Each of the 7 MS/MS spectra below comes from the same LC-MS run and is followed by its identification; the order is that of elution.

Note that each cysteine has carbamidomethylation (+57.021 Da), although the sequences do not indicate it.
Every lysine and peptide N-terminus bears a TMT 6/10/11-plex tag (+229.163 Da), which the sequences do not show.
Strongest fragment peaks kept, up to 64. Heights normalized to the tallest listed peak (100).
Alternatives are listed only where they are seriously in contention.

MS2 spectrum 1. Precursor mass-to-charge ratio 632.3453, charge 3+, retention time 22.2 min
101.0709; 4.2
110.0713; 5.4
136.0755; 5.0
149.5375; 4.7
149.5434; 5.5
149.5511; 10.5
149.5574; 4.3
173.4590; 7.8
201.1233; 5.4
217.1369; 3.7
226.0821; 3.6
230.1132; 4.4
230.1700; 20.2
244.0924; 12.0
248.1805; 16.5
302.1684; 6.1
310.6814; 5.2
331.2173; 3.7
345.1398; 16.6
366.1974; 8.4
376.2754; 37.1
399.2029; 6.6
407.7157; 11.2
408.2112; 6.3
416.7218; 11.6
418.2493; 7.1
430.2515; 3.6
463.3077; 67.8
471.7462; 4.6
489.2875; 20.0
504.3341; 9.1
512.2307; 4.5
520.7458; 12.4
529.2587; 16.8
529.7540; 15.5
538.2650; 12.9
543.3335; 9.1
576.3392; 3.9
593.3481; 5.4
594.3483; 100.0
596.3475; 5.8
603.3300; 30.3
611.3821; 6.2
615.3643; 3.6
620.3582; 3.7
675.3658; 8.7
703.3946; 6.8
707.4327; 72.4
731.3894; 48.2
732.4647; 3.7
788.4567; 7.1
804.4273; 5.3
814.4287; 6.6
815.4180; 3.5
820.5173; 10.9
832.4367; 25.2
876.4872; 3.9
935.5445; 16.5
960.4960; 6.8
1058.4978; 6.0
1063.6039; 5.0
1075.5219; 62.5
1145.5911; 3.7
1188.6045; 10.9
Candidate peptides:
1. TSANQTQDIIMSK (near certain, 99%)
Order not shown by the fragments: none
Peak identities: 101.0709 Imm-Q, 230.1132 internal QT, 230.1700 cleaved tag, 244.0924 internal QD, 331.2173 b1, 345.1398 internal TQD, 376.2754 y1, 418.2493 b2, 463.3077 y2, 489.2875 b3, 576.3392 y3-18, 594.3483 y3, 603.3300 b4, 703.3946 a5, 707.4327 y4, 731.3894 b5, 814.4287 b6-18, 820.5173 y5, 832.4367 b6, 935.5445 y6, 960.4960 b7, 1058.4978 b8-17, 1063.6039 y7, 1075.5219 b8, 1188.6045 b9

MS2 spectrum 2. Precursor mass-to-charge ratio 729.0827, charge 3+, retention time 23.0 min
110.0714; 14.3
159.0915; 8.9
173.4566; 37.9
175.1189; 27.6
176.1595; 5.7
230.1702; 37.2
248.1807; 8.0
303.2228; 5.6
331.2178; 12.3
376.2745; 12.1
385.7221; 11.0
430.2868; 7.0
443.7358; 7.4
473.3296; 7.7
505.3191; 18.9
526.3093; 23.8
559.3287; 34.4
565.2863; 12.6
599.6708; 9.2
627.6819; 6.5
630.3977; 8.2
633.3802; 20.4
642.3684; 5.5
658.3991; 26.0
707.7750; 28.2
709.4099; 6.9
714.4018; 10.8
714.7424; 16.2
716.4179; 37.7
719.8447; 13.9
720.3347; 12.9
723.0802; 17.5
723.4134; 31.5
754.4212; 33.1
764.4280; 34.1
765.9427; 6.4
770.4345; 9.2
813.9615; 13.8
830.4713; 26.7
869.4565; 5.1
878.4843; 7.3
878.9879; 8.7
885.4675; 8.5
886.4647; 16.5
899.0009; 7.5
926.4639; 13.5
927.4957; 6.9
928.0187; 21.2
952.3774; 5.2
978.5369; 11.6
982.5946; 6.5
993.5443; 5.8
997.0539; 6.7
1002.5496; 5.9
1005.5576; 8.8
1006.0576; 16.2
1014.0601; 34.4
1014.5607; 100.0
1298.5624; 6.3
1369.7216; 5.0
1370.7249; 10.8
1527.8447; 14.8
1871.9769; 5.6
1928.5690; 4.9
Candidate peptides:
1. TVEVPFKGDVEHTIR (near certain, 99%)
Order not shown by the fragments: P5-F6, G8-D9, T13-I14
Peak identities: 110.0714 Imm-H, 175.1189 y1, 230.1702 cleaved tag, 303.2228 a1, 331.2178 b1, 430.2868 b2, 526.3093 y4, 559.3287 b3, 630.3977 b7^2, 642.3684 y9^2, 658.3991 b4, 716.4179 b9^2, 723.0802 prec-18^3, 723.4134 prec-17^3, 754.4212 y6, 764.4280 y11^2, 765.9427 b10^2, 813.9615 y12^2, 830.4713 b11^2, 878.4843 y13^2, 878.9879 y13^2 iso1, 899.0009 b12^2, 926.4639 y8, 928.0187 y14^2, 997.0539 b14-18^2, 1006.0576 b14^2, 1527.8447 y11

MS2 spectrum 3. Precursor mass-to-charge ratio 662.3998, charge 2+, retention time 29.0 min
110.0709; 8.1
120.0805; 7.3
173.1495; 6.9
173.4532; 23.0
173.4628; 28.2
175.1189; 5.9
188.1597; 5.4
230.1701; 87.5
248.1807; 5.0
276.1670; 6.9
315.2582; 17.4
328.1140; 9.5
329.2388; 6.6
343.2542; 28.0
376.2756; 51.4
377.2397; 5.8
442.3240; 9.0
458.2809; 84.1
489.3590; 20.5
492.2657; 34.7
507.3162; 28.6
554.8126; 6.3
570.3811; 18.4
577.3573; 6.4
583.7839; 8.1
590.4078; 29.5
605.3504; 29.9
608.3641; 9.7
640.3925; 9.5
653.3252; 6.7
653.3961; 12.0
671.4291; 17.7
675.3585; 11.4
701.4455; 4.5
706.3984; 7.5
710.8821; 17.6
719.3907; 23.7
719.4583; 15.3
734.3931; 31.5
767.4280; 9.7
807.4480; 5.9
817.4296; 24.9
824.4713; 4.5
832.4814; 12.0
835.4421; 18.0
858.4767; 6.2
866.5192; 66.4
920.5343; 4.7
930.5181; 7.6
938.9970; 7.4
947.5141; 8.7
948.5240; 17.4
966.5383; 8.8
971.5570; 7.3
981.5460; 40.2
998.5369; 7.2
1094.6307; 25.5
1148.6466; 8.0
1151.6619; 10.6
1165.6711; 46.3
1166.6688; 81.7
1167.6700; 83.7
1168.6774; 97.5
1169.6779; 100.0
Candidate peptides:
1. LDFETLK (very likely, 95%)
Order not shown by the fragments: none
Peak identities: 120.0805 Imm-F, 230.1701 cleaved tag, 315.2582 a1, 343.2542 b1, 376.2756 y1, 458.2809 b2, 489.3590 y2, 577.3573 a3, 590.4078 y3, 605.3504 b3, 653.3961 prec-18^2, 701.4455 y4-18, 706.3984 a4, 734.3931 b4, 807.4480 a5, 817.4296 b5-18, 835.4421 b5, 866.5192 y5, 920.5343 a6, 930.5181 b6-18, 948.5240 b6, 981.5460 y6

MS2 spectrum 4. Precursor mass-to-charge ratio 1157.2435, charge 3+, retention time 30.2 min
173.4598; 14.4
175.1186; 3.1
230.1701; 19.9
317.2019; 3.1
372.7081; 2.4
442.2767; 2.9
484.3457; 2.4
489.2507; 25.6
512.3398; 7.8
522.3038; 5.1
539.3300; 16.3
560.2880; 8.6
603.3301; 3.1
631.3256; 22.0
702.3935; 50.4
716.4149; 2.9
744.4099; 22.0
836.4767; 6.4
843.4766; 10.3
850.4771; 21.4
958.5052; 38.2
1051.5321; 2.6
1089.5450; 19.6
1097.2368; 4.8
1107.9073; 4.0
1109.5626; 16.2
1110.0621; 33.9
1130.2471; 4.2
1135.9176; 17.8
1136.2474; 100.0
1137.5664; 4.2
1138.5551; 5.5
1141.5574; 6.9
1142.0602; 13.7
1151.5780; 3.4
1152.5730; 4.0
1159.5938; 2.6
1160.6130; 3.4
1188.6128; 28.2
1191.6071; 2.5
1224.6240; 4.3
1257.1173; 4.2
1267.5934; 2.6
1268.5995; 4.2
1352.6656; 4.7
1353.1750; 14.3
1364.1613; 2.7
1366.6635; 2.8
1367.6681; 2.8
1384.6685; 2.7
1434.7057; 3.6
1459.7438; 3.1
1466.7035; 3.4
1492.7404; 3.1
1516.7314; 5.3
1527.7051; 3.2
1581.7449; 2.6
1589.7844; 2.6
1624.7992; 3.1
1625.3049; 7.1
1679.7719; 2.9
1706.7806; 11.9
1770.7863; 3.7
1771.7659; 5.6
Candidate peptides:
1. SGDAAIVDMVPGKPM(+15.99)CVESFSDYPPLGR (near certain, 99%)
Order not shown by the fragments: G2-D3, P11-K13, P14-C16, S19-D22, P25-G27
Peak identities: 175.1186 y1, 230.1701 cleaved tag, 317.2019 b1, 442.2767 y4, 489.2507 b3, 512.3398 internal PGK, 522.3038 y5-17, 539.3300 y5, 560.2880 b4, 603.3301 a5, 631.3256 b5, 702.3935 y6, 716.4149 a6, 744.4099 b6, 843.4766 b7, 850.4771 b13^2, 958.5052 b8, 1089.5450 b9, 1109.5626 y18-64^2, 1110.0621 y18-64^2 iso1, 1135.9176 prec-64^3, 1138.5551 y10, 1141.5574 y18^2, 1142.0602 y18^2 iso1, 1151.5780 prec-17^3, 1160.6130 a10, 1188.6128 b10, 1267.5934 y11, 1366.6635 y12, 1367.6681 y12 iso1, 1384.6685 b22^2, 1706.7806 y15-64, 1770.7863 y15

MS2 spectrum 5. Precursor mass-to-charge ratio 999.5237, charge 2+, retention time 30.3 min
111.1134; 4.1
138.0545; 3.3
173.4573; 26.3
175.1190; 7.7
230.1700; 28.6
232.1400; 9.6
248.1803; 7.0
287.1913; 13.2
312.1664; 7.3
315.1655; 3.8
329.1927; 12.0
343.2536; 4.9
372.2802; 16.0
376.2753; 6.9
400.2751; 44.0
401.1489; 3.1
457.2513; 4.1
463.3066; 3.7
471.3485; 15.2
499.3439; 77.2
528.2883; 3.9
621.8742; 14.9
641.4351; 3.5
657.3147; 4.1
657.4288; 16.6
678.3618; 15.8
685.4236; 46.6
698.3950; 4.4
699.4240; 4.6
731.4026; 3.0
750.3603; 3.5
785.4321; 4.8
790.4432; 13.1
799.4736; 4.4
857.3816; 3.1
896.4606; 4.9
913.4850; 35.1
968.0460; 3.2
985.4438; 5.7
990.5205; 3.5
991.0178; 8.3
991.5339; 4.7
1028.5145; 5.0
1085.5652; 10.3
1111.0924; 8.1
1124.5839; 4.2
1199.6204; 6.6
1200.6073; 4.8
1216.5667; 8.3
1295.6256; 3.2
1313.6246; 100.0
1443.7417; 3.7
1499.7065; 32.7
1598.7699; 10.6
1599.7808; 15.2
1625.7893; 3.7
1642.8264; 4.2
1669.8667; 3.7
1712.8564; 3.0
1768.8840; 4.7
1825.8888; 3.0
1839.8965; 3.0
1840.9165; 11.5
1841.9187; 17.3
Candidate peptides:
1. GLVWPGMDQSGLAQPGR (near certain, 99%)
Order not shown by the fragments: G6-M7, G11-L12
Peak identities: 175.1190 y1, 230.1700 cleaved tag, 232.1400 y2, 287.1913 b1, 312.1664 y3-17, 329.1927 y3, 372.2802 a2, 400.2751 b2, 401.1489 internal PGMD, 457.2513 y4, 471.3485 a3, 499.3439 b3, 528.2883 y5, 657.3147 y13^2, 657.4288 a4, 685.4236 b4, 698.3950 y7, 750.3603 y14^2, 785.4321 y8, 896.4606 y9-17, 913.4850 y9, 990.5205 prec-18^2, 991.0178 prec-17^2, 1028.5145 y10, 1085.5652 b8, 1216.5667 y12, 1295.6256 y13-18, 1313.6246 y13, 1499.7065 y14, 1598.7699 y15, 1599.7808 y15 iso1, 1669.8667 b14

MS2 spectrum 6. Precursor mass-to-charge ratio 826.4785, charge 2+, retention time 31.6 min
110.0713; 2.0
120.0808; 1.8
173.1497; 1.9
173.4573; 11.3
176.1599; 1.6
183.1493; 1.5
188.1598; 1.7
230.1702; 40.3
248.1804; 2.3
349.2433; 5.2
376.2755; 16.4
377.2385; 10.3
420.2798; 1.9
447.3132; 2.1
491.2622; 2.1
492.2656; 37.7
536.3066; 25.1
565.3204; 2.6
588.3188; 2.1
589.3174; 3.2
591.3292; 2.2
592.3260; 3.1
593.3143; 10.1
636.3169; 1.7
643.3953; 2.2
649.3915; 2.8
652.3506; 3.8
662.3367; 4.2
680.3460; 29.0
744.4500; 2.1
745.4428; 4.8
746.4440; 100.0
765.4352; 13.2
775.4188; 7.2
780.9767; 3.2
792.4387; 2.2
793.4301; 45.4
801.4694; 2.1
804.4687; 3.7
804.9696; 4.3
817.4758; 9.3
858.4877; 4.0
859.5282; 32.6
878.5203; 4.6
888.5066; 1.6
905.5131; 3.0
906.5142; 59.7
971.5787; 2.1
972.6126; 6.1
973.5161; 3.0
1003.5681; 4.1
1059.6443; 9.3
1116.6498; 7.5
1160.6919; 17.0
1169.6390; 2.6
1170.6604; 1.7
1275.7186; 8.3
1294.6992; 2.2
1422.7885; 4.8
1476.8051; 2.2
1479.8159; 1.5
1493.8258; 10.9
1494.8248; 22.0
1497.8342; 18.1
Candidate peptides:
1. FDTSILPICK (near certain, 99%)
Order not shown by the fragments: none
Peak identities: 120.0808 Imm-F, 230.1702 cleaved tag, 349.2433 a1, 376.2755 y1, 377.2385 b1, 492.2656 b2, 536.3066 y2, 565.3204 a3, 593.3143 b3, 649.3915 y3, 652.3506 a4, 662.3367 b4-18, 680.3460 b4, 746.4440 y4, 765.4352 a5, 775.4188 b5-18, 793.4301 b5, 817.4758 prec-18^2, 859.5282 y5, 878.5203 a6, 888.5066 b6-18, 906.5142 b6, 972.6126 y6, 1003.5681 b7, 1059.6443 y7, 1116.6498 b8, 1160.6919 y8, 1275.7186 y9

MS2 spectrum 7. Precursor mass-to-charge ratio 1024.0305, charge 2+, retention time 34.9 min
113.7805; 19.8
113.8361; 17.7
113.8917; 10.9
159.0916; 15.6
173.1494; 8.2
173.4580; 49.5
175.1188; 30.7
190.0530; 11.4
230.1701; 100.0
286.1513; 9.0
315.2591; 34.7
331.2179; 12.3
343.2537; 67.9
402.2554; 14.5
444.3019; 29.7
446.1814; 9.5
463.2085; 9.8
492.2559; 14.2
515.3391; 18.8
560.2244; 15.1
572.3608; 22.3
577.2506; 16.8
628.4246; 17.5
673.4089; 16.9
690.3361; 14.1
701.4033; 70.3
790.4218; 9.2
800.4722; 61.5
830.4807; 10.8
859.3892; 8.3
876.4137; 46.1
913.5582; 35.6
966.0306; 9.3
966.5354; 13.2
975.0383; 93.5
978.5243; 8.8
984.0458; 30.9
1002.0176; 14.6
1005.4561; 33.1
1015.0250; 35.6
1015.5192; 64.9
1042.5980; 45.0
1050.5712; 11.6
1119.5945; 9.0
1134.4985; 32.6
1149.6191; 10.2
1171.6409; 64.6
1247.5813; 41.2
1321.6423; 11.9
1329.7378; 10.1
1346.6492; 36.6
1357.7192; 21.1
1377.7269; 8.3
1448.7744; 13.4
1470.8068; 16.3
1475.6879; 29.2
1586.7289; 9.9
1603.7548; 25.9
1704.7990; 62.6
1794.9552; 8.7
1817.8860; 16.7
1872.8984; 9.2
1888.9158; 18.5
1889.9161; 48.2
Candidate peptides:
1. LTQEVLEEWLNCQR (near certain, 99%)
Order not shown by the fragments: C12-Q13
Peak identities: 159.0916 Imm-W, 175.1188 y1, 230.1701 cleaved tag, 286.1513 y2-17, 315.2591 a1, 343.2537 b1, 444.3019 b2, 446.1814 y3-17, 463.2085 y3, 560.2244 y4-17, 572.3608 b3, 577.2506 y4, 673.4089 a4, 690.3361 y5, 701.4033 b4, 800.4722 b5, 859.3892 y6-17, 876.4137 y6, 913.5582 b6, 1005.4561 y7, 1015.0250 prec-18^2, 1015.5192 prec-17^2, 1042.5980 b7, 1134.4985 y8, 1171.6409 b8, 1247.5813 y9, 1346.6492 y10, 1357.7192 b9, 1470.8068 b10, 1475.6879 y11, 1586.7289 y12-17, 1603.7548 y12, 1704.7990 y13

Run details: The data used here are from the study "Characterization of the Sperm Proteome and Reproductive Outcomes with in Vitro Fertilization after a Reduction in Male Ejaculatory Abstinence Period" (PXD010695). The sample under study is from Homo sapiens. The digest was prepared with trypsin. How were the spectra acquired? On Orbitrap Fusion, using HCD.